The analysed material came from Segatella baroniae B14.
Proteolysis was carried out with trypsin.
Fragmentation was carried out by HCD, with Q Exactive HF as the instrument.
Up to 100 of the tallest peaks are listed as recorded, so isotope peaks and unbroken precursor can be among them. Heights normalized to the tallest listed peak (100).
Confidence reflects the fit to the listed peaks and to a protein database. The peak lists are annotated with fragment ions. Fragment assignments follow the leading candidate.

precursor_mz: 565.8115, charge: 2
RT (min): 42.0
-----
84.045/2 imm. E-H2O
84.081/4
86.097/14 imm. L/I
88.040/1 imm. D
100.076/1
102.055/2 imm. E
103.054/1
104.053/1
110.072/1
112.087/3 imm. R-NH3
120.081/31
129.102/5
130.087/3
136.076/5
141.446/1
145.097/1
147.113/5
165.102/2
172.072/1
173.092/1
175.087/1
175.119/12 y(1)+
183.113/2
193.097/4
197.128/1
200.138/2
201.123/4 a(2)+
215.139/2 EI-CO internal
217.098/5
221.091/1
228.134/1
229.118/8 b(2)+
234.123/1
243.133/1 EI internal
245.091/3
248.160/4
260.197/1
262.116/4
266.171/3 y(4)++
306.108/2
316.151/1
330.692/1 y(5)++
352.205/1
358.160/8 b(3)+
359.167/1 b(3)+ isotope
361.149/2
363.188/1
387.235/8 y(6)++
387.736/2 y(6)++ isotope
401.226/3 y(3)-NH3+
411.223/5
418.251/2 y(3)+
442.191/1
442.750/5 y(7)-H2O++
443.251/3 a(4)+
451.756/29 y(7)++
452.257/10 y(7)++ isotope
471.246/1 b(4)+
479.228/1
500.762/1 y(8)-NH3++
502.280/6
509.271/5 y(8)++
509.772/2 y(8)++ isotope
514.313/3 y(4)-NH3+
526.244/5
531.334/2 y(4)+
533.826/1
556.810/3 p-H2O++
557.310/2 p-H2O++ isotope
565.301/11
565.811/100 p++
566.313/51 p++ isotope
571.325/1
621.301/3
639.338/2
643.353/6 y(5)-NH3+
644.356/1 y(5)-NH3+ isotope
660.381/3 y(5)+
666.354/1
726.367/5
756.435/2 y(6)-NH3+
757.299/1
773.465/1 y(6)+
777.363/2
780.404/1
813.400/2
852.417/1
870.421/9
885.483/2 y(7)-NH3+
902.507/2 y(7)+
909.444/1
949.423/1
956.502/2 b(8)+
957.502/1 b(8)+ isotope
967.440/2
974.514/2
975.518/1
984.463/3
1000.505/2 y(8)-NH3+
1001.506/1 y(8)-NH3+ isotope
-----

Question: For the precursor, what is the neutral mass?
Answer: By the relation M = (m/z − 1.00728) × 2, M is 1129.608 Da.

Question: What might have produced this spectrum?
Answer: LDEIEISRR - 0.99
Probable co-eluting peptide: FNGSSIDYTK, charge 2, m/z 566.27; its peaks: y(1)+ 147.11, y(2)+ 248.16, b(2)+ 262.12, y(3)+ 411.22, y(5)+ 639.34, y(6)+ 726.37, y(7)+ 813.40, y(8)+ 870.42, y(9)+ 984.46